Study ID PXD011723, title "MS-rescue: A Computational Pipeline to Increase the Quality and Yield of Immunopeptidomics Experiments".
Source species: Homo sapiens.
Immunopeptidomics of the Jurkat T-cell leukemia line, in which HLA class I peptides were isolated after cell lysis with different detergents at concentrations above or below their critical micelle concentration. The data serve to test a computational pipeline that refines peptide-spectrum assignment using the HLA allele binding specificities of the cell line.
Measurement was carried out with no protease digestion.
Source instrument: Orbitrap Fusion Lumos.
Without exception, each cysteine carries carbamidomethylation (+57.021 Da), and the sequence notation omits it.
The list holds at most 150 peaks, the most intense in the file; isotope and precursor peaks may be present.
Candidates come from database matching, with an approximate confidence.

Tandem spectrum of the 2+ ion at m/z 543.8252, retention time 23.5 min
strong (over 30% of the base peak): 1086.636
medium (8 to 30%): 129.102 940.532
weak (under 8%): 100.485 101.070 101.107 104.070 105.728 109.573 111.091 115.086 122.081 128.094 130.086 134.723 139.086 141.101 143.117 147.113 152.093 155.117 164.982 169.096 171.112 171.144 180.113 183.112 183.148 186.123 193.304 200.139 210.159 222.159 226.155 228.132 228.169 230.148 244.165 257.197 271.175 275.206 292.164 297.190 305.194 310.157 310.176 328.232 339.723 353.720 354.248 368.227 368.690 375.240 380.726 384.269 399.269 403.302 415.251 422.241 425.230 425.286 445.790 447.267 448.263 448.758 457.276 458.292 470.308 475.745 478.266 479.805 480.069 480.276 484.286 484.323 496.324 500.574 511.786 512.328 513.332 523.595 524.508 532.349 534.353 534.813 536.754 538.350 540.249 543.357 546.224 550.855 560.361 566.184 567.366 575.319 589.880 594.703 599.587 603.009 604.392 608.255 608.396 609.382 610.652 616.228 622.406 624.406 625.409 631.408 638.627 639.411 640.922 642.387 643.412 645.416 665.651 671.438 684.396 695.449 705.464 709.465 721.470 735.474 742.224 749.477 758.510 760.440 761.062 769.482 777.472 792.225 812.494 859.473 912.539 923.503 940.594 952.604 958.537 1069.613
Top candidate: KVRQPPAYK - confident
Modifications: none
Elemental formula: C50H83N15O12
Intensity explained: 82%
Bond coverage: 8 of 8
From protein: SCL-interrupting locus protein (STIL, Q15468)
Position in protein: 504-512
Organism: Homo sapiens
Precursor neutral mass: 1085.636 Da
Residues whose order the peaks leave open: none
Annotated peaks:
* 1086.636 = p
* 129.102 = y1-H2O
* 940.532 = b8
* 777.472 = b7
* 912.539 = a8
* 958.537 = y8
* 147.113 = y1
* 310.176 = y2
* 749.477 = a7
* 575.319 = y5
* 130.086 = y1-NH3
* 512.328 = b4
* 859.473 = y7
* 923.503 = b8-NH3
* 609.382 = b5
* 760.440 = b7-NH3
* 353.720 = b6^2
* 384.269 = b3
* 305.194 = b5^2
* 292.164 = y2-H2O
* 478.266 = y4
* 101.107 = a1
* 380.726 = b7-NH3^2
* 228.169 = b2
* 210.159 = b2-H2O
* 101.070 = imm. Q
* 513.332 = b4 M+1